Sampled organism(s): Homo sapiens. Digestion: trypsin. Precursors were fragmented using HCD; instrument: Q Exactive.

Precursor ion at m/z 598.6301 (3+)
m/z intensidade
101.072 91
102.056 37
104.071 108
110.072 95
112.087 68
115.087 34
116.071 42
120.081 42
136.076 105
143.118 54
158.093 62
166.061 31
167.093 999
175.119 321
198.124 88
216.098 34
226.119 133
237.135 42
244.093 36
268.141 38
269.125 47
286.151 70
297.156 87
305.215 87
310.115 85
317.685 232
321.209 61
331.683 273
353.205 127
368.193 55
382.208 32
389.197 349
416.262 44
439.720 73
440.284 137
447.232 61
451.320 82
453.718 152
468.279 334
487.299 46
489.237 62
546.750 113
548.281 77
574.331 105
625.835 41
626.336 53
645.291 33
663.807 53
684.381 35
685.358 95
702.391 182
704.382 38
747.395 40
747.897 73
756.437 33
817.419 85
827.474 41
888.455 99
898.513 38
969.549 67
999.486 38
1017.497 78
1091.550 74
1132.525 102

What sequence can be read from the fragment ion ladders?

Precursor m/z 598.6301 at 3+ works out to 1792.868 Da neutral mass.

y ions: C-terminus first, starting mass water plus a proton (19.018):
y1 175.119: +156.101 = R
y3 416.262: +241.143 = a mass that would fit L/I + Q
y4 487.299: +71.037 = A
y5 574.331: +87.032 = S
y6 702.391: +128.060 = Q
y7 817.419: +115.028 = D
y8 888.455: +71.036 = A
y9 1017.497: +129.042 = E
y10 1132.525: +115.028 = D
Delta (MH+ - last y): 661.35 = an unresolved gap

That gives [gap 661.35]DEADQSA[gap 241.143]R; these steps do not settle the rest.

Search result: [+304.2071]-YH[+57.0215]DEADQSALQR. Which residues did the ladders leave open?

661.35 Da is [+304.2071]-YH[+57.0215], whose residues add up to 661.351.
241.143 Da is LQ, whose residues add up to 241.143.
Peptide mass: 1792.866 Da (calculated).

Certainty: 0.90
Interpreted peaks: [(175.119, "y1"), (416.262, "y3"), (487.299, "y4"), (574.331, "y5"), (702.391, "y6"), (817.419, "y7"), (888.455, "y8"), (1017.497, "y9"), (1132.525, "y10"), (663.807, "y11++"), (468.279, "b1"), (331.683, "b2++"), (389.197, "b3++"), (453.718, "b4++"), (489.237, "b5++"), (546.750, "b6++"), (158.093, "y1-NH3"), (286.151, "y2-NH3"), (684.381, "y6-H2O"), (685.358, "y6-NH3"), (999.486, "y9-H2O"), (645.291, "b8-H2O++"), (440.284, "a1"), (216.098, "internal-QS"), (244.093, "internal-DQ"), (310.115, "internal-H[+57.0215]D"), (101.072, "immonium Q"), (102.056, "immonium E"), (110.072, "immonium H"), (112.087, "immonium R-NH3"), (136.076, "immonium Y"), (305.215, "cleaved tag")]